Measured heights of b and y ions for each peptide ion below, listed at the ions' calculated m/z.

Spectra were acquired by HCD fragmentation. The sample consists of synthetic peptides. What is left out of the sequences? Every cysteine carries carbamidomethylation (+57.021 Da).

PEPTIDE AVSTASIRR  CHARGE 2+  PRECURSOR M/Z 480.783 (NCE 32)
	790.453: 6948 = y7
	786.447: 3156 = b8
	703.421: 1473 = y6
	602.373: 2106 = y5
	531.336: 1789 = y4
	445.264: 3051 = y8^2+
	395.730: 7050 = y7^2+
	352.214: 1263 = y6^2+
	301.690: 737 = y5^2+
	258.145: 1473 = b3
	175.119: 9999 = y1
	171.113: 6420 = b2

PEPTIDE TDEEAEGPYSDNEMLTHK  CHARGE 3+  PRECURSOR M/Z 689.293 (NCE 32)
	1520.669: 100 = y13
	1391.626: 1400 = y12
	1334.604: 1300 = y11
	1237.552: 1600 = y10
	1074.488: 5200 = y9
	987.456: 2400 = y8
	982.913: 200 = y17^2+
	925.399: 400 = y16^2+
	872.429: 1999 = y7
	860.878: 500 = y15^2+
	829.321: 200 = b8
	796.357: 1700 = y14^2+
	760.838: 1200 = y13^2+
	758.387: 1100 = y6
	732.268: 500 = b7
	696.317: 6000 = y12^2+
	675.247: 300 = b6
	667.806: 4599 = y11^2+
	629.344: 2199 = y5
	619.280: 700 = y10^2+
	546.204: 800 = b5
	537.748: 900 = y9^2+
	498.303: 1899 = y4
	494.232: 300 = y8^2+
	475.167: 1300 = b4
	436.718: 300 = y7^2+
	385.219: 3401 = y3
	346.124: 3300 = b3
	284.172: 3000 = y2
	217.082: 9999 = b2
	147.113: 1300 = y1

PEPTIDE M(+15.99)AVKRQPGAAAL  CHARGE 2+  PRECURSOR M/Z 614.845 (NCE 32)
	1097.588: 400 = b11
	1081.648: 600 = y11
	1026.551: 1300 = b10
	1010.611: 2400 = y10
	955.514: 1300 = b9
	911.542: 4899 = y9
	884.477: 400 = b8
	827.456: 200 = b7
	783.447: 3200 = y8
	730.403: 2600 = b6
	627.346: 300 = y7
	602.344: 900 = b5
	549.298: 9599 = b11^2+
	541.327: 700 = y11^2+
	513.779: 9999 = b10^2+
	505.809: 1700 = y10^2+
	499.287: 3300 = y6
	478.261: 3798 = b9^2+
	456.275: 600 = y9^2+
	442.742: 600 = b8^2+
	414.231: 200 = b7^2+
	402.235: 200 = y5
	365.705: 200 = b6^2+
	318.148: 4899 = b3
	274.176: 500 = y3
	219.080: 3401 = b2
	203.139: 2700 = y2
	132.102: 3100 = y1

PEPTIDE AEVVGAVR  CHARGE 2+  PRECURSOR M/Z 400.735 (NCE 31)
	729.425: 400 = y7
	600.383: 8300 = y6
	501.314: 9999 = y5
	402.246: 9901 = y4
	345.224: 500 = y3
	300.155: 1800 = b3
	274.187: 300 = y2
	251.161: 300 = y5^2+
	201.087: 9501 = b2
	175.119: 2600 = y1

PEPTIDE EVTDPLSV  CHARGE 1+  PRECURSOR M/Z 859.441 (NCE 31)
	742.362: 1200 = b7
	655.330: 1200 = b6
	542.246: 1700 = b5
	530.282: 800 = y5
	445.193: 2099 = b4
	415.255: 9999 = y4
	318.202: 700 = y3
	229.118: 2500 = b2
	205.118: 1300 = y2

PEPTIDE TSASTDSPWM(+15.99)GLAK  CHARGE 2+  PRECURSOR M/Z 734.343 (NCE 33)
	1366.631: 250 = y13
	1279.599: 1750 = y12
	1208.562: 4250 = y11
	1121.530: 3874 = y10
	1020.482: 5497 = y9
	933.395: 125 = b9
	905.455: 6747 = y8
	818.423: 9999 = y7
	747.316: 125 = b8
	721.370: 1250 = y6
	650.263: 125 = b7
	604.784: 250 = y11^2+
	563.231: 500 = b6
	561.268: 250 = y10^2+
	535.291: 2500 = y5
	453.231: 875 = y8^2+
	448.204: 125 = b5
	409.715: 1625 = y7^2+
	388.255: 4126 = y4
	347.156: 1374 = b4
	331.234: 500 = y3
	260.124: 2250 = b3
	218.150: 3625 = y2
	189.087: 6874 = b2
	147.113: 2250 = y1

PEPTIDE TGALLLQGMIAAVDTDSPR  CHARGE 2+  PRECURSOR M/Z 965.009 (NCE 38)
	1586.821: 600 = y15
	1473.737: 3100 = y14
	1360.653: 3999 = y13
	1232.594: 7299 = y12
	1175.573: 1700 = y11
	1044.532: 3000 = y10
	931.448: 4899 = y9
	885.486: 200 = b9
	860.411: 2500 = y8
	789.374: 1500 = y7
	754.446: 300 = b8
	690.305: 1700 = y6
	575.278: 6899 = y5
	569.366: 600 = b6
	474.231: 600 = y4
	456.282: 3701 = b5
	359.204: 9501 = y3
	343.198: 6801 = b4
	272.172: 1899 = y2
	230.114: 9999 = b3
	175.119: 1100 = y1
	159.076: 2300 = b2